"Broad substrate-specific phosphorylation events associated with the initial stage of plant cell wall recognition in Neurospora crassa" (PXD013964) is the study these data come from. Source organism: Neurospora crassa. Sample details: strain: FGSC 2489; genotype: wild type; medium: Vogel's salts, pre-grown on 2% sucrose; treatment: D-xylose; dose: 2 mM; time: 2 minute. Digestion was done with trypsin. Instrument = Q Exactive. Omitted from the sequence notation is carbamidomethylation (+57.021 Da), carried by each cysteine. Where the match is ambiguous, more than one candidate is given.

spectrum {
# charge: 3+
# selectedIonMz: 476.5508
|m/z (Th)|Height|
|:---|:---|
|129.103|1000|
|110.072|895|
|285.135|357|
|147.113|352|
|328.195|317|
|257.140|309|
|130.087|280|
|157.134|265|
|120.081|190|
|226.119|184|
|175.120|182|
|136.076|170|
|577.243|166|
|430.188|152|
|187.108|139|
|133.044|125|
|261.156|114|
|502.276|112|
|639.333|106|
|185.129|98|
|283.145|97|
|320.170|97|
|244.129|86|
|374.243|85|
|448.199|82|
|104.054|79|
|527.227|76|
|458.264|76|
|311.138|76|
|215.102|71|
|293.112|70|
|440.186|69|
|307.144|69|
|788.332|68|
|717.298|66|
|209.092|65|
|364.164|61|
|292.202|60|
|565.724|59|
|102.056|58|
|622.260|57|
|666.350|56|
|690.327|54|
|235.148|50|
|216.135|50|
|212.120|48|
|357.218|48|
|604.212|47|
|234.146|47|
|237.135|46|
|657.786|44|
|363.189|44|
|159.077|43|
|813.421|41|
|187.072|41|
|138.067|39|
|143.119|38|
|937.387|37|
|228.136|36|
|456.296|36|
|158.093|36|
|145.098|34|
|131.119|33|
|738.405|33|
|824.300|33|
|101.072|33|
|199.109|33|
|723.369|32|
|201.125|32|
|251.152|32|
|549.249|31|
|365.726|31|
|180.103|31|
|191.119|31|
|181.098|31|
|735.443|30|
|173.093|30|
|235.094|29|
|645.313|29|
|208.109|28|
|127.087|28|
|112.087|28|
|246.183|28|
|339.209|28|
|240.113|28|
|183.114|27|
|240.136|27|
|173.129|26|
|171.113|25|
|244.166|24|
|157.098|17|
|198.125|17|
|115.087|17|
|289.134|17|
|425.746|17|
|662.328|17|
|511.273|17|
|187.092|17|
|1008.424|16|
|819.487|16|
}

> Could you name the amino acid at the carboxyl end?
Lysine (K).

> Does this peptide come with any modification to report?
No, none to report.

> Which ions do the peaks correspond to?
147.113: y1 +K | 307.144: y2 +C | 364.164: y3 +G | 527.227: y4 +Y | 565.724: y9 2+ | 622.260: y10 2+ +L | 657.786: y11 2+ +A | 185.129: b2 +LA | 129.103: y1-H2O | 130.087: y1-NH3 | 289.134: y2-H2O | 157.134: a2 | 112.087: imm(R-NH3) | 133.044: imm(C(cam)) | 136.076: imm(Y)

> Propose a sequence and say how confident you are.
LALCGRDDYGCK (secure)

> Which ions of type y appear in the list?
y1, y2, y3, y4, y9, y10 and y11.

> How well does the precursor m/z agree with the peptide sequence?
We calculate m/z 476.5517, so the error is -1.9 ppm.

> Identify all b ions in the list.
b2.